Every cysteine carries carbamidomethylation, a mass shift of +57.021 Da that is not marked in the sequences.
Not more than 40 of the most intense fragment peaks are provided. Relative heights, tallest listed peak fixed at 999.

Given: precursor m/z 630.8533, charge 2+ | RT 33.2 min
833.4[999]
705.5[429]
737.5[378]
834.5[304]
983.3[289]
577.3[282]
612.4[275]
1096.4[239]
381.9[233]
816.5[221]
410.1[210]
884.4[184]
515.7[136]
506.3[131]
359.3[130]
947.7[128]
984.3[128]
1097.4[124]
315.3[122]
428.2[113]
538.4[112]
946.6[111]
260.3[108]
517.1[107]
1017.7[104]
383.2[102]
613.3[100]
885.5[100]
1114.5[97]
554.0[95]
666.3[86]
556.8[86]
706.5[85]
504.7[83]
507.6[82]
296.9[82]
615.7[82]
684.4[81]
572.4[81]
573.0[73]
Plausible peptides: {"ENAIQQAFVLK": "99%"}
Chemical formula: C57H93N15O17; Calculated mass: 1259.6874 Da; Backbone bonds with an ion: 9 of 10; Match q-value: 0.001; Species: Trypanosoma brucei; Stretches of unproven order: E1-N2
Marked peaks:
mz,ion
260.3,y2
315.3,b3
359.3,y3
410.1,b4-H2O
428.2,b4
506.3,y4
577.3,y5
666.3,b6-H2O
684.4,b6
705.5,y6
706.5,y6 iso1
737.5,b7-H2O
816.5,y7-NH3
833.4,y7
834.5,y7 iso1
884.4,b8-H2O
946.6,y8
1017.7,y9
1114.5,b10

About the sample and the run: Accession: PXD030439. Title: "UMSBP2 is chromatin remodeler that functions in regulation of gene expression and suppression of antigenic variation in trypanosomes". Species sampled: Trypanosoma brucei. Recorded for this sample: material: cell lysate; treatment: affinity pull-down with TbUMSBP2 bait; extract: high-salt eluate, SDS-PAGE gel band, tryptic digest. Cleaved with trypsin. Acquisition: CID on LTQ Orbitrap. Fragment m/z values are accurate only to about 0.5.